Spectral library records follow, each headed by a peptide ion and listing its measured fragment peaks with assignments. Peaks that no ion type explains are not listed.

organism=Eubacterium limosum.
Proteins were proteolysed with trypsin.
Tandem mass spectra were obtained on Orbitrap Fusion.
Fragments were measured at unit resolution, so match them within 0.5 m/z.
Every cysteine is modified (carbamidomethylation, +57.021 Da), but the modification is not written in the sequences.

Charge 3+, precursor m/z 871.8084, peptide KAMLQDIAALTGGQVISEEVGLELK
1113.35 | 1.000 <b22++>
1028.35 | 0.430 <b20++>
749.64 | 0.425 <b15++>
836.30 | 0.417 <y16++>
1056.79 | 0.377 <b21++>
1177.87 | 0.353 <b23++>
1116.66 | 0.352 <y10>
559.43 | 0.335 <y5>
1234.42 | 0.286 <b24++ or y24-H2O++>
1003.56 | 0.209 <y9>
806.23 | 0.193 <b16++>
1104.34 | 0.192 <b22-H2O++>
978.76 | 0.181 <b19++>
389.32 | 0.156 <y3>
502.42 | 0.151 <y4>
1117.64 | 0.147 <y10 isotope>
849.71 | 0.143 <b17++>
916.53 | 0.129 <y8>
658.57 | 0.113 <y6>
787.48 | 0.112 <y7>
914.21 | 0.104 <b18++>
1004.59 | 0.095 <y9 isotope>
371.24 | 0.095 <y3-H2O>
1215.74 | 0.094 <y11>
1047.80 | 0.085 <b21-H2O++>
699.88 | 0.074 <b14++>
1225.38 | 0.068 <b24-H2O++>
1168.88 | 0.058 <b23-H2O++>
1055.69 | 0.057 <b10>
560.48 | 0.053 <y5 isotope>
Certainty: 99%